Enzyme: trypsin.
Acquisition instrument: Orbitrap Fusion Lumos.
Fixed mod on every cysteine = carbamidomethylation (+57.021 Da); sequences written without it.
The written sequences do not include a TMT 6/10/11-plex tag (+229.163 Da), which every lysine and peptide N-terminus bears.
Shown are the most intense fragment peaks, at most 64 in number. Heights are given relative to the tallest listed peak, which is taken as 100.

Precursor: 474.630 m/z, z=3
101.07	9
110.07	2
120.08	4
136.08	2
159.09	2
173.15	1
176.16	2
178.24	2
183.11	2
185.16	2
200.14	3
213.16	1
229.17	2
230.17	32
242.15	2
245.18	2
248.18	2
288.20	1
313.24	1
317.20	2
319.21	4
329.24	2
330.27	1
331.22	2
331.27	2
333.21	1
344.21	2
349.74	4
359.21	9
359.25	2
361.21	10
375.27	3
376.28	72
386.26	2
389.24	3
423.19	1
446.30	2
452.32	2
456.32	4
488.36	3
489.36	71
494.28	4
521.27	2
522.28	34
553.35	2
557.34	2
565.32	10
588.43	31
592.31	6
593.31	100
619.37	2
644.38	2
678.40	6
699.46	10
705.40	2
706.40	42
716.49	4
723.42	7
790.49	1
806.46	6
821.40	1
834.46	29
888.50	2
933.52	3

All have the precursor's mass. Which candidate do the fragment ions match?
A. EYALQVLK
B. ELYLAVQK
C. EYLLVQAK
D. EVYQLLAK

A, peptide EYALQVLK.

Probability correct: 99%
Annotated peaks:
| m/z | ion |
|---|---|
| 101.07 | imm Q |
| 136.08 | imm Y |
| 185.16 | internal-VL-CO |
| 213.16 | internal-VL |
| 230.17 | whole tag |
| 242.15 | internal-LQ |
| 245.18 | y2^2+ |
| 331.22 | a1 |
| 359.21 | b1 |
| 359.25 | y1-NH3 |
| 376.28 | y1 |
| 489.36 | y2 |
| 494.28 | a2 |
| 522.28 | b2 |
| 565.32 | a3 |
| 588.43 | y3 |
| 593.31 | b3 |
| 678.40 | a4 |
| 699.46 | y4-NH3 |
| 706.40 | b4 |
| 716.49 | y4 |
| 806.46 | a5 |
| 834.46 | b5 |
| 933.52 | b6 |